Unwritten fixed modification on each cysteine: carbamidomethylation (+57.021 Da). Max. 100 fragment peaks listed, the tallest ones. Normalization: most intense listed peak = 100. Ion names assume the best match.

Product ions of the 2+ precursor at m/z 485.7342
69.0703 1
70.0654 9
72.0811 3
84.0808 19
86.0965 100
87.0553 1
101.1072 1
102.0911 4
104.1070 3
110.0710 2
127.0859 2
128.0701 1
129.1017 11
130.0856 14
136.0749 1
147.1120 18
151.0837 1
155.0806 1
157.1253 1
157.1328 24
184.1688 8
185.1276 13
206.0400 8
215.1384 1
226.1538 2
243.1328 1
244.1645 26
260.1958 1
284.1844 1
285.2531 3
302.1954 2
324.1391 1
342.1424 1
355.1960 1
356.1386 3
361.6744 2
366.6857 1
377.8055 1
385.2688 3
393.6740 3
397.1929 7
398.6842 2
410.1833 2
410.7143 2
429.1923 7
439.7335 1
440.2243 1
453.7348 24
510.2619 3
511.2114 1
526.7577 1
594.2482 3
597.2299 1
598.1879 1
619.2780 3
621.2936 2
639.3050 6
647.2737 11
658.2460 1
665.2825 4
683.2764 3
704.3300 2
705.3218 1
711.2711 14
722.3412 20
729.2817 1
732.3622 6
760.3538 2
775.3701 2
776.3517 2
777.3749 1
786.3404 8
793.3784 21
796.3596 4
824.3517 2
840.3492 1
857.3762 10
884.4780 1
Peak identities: 147.1120 -> y1, 260.1958 -> y2, 639.3050 -> y5, 786.3404 -> y6, 393.6740 -> y6²⁺, 857.3762 -> y7, 429.1923 -> y7²⁺, 185.1276 -> b2, 597.2299 -> b5, 711.2711 -> b6, 824.3517 -> b7, 129.1017 -> y1-H2O, 130.0856 -> y1-NH3, 621.2936 -> y5-H2O, 722.3412 -> y6-CH4SO, 361.6744 -> y6-CH4SO²⁺, 793.3784 -> y7-CH4SO, 840.3492 -> y7-NH3, 397.1929 -> y7-CH4SO²⁺, 647.2737 -> b6-CH4SO, 760.3538 -> b7-CH4SO, 157.1328 -> a2, 683.2764 -> a6, 796.3596 -> a7, 453.7348 -> parent-CH4SO²⁺, 84.0808 -> K-NH3 immonium, 86.0965 -> L/I immonium, 87.0553 -> N immonium, 101.1072 -> K immonium
What it could be: {"LAM[+15.9949]ENNIK + a sodium ion in place of a proton (+21.982 Da) (site open)": "90%"}
Neutral mass: 969.454 Da

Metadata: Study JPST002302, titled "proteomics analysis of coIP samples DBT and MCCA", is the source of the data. organism=Mus musculus. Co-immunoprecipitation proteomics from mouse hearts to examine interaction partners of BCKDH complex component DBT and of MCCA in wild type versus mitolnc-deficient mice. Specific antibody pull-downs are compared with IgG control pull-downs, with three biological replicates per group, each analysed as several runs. The protease here was trypsin. Setup: Q Exactive, HCD.